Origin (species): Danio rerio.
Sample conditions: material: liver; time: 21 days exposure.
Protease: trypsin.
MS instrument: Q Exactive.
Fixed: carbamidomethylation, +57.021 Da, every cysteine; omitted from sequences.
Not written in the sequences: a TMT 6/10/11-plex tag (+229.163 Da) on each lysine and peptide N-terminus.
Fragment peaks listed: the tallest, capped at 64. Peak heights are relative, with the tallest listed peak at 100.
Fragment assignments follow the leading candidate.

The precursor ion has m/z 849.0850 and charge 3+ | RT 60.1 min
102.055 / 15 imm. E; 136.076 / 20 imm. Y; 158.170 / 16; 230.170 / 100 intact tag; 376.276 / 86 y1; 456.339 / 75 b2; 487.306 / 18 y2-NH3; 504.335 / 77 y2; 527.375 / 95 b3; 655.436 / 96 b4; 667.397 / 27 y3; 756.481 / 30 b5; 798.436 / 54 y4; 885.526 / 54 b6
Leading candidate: LIAQTEQCNDVMDMYQK (prob. 99%)
Elemental formula: C102[13C]8H179N25[15N]2O35S3
Bond coverage: 9 of 16
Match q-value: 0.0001
Protein: Uncharacterized protein si:ch211-14a17.10 isoform X1 (si:ch211-14a17.10, A0AC58HQF3)
Organism: Danio rerio
Observed mass: 2544.233 Da
Stretches of unproven order: L1-I2, Q7-D13